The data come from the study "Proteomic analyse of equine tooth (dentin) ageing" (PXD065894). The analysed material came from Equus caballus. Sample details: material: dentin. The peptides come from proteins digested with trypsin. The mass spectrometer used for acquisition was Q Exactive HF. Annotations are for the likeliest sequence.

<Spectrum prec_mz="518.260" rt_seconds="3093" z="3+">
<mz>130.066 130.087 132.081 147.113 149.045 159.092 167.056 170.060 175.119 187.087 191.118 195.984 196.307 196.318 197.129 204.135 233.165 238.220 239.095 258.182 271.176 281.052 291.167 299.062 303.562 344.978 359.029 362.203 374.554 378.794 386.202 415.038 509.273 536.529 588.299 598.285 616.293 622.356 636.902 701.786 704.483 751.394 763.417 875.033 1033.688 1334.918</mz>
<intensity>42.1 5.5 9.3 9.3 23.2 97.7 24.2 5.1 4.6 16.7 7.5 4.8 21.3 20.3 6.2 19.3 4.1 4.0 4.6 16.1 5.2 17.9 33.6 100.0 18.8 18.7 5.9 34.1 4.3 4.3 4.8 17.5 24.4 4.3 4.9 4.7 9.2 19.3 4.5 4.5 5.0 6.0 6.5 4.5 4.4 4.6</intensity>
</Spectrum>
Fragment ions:
y1-17: 130.087
y1: 147.113
Imm-W: 159.092
y2: 204.135
b3: 271.176
y3: 291.167
y4: 362.203
b4: 386.202
y5: 509.273
a6: 588.299
b6-18: 598.285
b6: 616.293
y6: 622.356
y7: 751.394
Ranking:
* KAADETWELFASGK (confidence 0.99)
Elemental formula: C70H105N17O23
Theoretical neutral mass: 1551.7569 Da
Bonds covered: 10 of 13
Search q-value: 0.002
Protein match: Transthyretin (TTR, F6UL68)
Position in protein: 55-68
Taxon: Equus caballus